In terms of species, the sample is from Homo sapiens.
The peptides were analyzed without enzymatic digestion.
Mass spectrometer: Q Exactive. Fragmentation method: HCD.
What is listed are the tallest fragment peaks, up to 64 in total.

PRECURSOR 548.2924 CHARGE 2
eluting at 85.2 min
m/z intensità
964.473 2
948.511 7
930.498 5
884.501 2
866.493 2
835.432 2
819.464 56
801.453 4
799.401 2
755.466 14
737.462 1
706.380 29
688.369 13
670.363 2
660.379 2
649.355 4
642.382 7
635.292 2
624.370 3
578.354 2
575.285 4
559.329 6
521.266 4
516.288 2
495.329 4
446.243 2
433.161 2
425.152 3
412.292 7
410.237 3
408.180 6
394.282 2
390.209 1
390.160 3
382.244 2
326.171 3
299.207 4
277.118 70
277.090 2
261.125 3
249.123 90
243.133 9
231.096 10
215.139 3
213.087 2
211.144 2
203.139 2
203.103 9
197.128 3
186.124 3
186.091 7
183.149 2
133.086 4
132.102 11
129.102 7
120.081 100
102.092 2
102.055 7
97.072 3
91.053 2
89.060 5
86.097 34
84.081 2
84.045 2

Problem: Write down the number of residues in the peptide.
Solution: The peptide has 9 residues.

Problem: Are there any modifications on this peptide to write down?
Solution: Yes. Present: oxidation on M7.

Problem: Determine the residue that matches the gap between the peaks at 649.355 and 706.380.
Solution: Observed 57.025, residue mass 57.021, matched to glycine (G).

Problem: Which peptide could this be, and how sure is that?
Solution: FELGKLM(+15.99)EL
How sure: 99%

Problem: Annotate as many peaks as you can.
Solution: {"y1": 132.102, "y3": 408.180, "y4": 521.266, "y5": 649.355, "y6": 706.380, "y7": 819.464, "y7++": 410.237, "y8": 948.511, "b2": 277.118, "b3": 390.209, "b7": 835.432, "b8": 964.473, "y2-H2O": 243.133, "y6-CH4SO": 642.382, "y6-H2O": 688.369, "y7-CH4SO": 755.466, "y7-H2O": 801.453, "y8-H2O": 930.498, "a2": 249.123, "parent-CH4SO++": 516.288, "int(GK)": 186.124, "int(LM(+15.99))": 261.125, "int(LGK)": 299.207, "int(LGKL)": 412.292, "int(GKLM(+15.99))": 446.243, "E-H2O immonium": 84.045, "K-NH3 immonium": 84.081, "L/I immonium": 86.097, "E immonium": 102.055, "F immonium": 120.081}

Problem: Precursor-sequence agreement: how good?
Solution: Error +1.9 ppm vs. calculated m/z 548.2914.

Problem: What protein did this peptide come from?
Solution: Small ribosomal subunit protein eS1 (RPS3A, P61247), residues 223 to 231.

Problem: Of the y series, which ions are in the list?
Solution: y1, y3, y4, y5, y6, y7 and y8.

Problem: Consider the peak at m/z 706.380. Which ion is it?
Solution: What appears at m/z 706.380 is y6, namely the last 6 residues (GKLMEL), charge 1+.